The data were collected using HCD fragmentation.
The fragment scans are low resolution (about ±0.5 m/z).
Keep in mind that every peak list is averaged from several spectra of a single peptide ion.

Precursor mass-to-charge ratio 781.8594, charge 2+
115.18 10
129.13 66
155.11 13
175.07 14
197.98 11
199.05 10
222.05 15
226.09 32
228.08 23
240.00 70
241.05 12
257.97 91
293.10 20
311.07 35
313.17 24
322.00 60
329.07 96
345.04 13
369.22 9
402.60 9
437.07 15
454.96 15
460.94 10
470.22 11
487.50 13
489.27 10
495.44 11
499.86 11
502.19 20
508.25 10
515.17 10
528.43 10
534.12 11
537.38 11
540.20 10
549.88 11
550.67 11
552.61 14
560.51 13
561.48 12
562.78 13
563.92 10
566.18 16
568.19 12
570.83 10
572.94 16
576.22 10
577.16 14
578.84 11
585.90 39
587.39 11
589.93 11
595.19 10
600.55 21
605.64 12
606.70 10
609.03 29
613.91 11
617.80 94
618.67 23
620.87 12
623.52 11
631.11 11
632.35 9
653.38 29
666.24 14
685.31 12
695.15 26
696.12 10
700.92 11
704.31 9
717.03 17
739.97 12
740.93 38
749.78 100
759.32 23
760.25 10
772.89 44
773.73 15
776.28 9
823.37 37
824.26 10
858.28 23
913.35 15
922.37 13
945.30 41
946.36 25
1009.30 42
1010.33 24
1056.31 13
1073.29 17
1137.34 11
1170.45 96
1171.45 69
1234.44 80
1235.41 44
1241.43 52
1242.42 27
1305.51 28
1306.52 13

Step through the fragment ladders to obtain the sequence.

A precursor at m/z 781.8594 with charge 2+ means a neutral mass of 1561.704 Da.

Start at 19.018 (water plus a proton) and follow the y series from the C-terminus:
y1 175.07: +156.05 = R
y2 322.00: +146.93 = tentatively F, or M(+15.99)
y3 437.07: +115.07 = D
y4 566.18: +129.11 = E
y5 695.15: +128.97 = E
y6 823.37: +128.22 = K/Q
y7 922.37: +99.00 = V
y8 1009.30: +86.93 = S
y9 1137.34: +128.04 = K/Q
y10 1234.44: +97.10 = P
y11 1305.51: +71.07 = A
Taking the last y ion from MH+ leaves 257.20 = a gap (could be A + W, or E + K/Q, or R + T, in either order)

b series from the N-terminal end, starting value H+ (1.007):
b2 257.97: +256.96 = a gap (could be A + W, or E + K/Q, or R + T, in either order)
b3 329.07: +71.10 = A
b ion 1241.43: +912.36 = unidentified residues
Going from the last b ion to the whole peptide (MH+ minus water): 303.27 = a gap (could be F + R, or M(+15.99) + R, in either order)

Result: [256.96 Da]AP(K/Q)SV(K/Q)EED[146.93 Da]R, incomplete where a mass is shown.

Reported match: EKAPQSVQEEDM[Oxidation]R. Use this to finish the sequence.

256.96: EK, 257.138 by calculation
146.93: M[Oxidation], 147.035 by calculation
Whole peptide: calculated 1561.704 Da, measured 1561.704.

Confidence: 0.99
Peak identities: 329.07 b3, 617.80 y10++, 257.97 b2, 1234.44 y10, 240.00 b2-H2O, 322.00 y2, 1241.43 b11, 772.89 prec-H2O++, 1235.41 y10 M+1, 1009.30 y8, 823.37 y6, 311.07 b3-H2O, 653.38 y11++, 1305.51 y11, 1242.42 b11 M+1, 695.15 y5, 1010.33 y8 M+1, 566.18 y4, 437.07 y3, 175.07 y1, 922.37 y7, 1306.52 y11 M+1, 1137.34 y9, 696.12 y5 M+1, 824.26 y6 M+1